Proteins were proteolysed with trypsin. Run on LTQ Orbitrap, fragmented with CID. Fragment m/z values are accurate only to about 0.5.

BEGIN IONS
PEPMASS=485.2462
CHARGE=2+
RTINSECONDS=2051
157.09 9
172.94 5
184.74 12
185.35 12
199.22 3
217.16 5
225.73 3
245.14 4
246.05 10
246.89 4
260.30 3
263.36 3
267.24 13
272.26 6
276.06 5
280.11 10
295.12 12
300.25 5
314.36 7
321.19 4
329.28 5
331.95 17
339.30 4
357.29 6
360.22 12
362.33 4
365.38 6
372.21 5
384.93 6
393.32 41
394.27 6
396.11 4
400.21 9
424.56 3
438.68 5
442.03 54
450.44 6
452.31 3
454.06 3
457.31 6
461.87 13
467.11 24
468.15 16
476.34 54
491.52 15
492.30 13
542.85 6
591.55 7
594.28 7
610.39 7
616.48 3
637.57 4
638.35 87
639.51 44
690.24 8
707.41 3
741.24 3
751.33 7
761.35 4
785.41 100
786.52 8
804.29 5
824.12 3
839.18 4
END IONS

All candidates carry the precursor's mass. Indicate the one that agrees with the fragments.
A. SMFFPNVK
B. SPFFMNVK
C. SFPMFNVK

The peptide is SPFFMNVK (B). Ion matches (b and y): 6 for A, 10 for B and 6 for C.

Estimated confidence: near certain
Assigned peaks:
y2	246.05
y3	360.22
y5	638.35
y6	785.41
y6^2+	393.32
y7^2+	442.03
b2	185.35
b3	331.95
b5	610.39
a2	157.09
prec-18^2+	476.34
y5 M+1	639.51
y6 M+1	786.52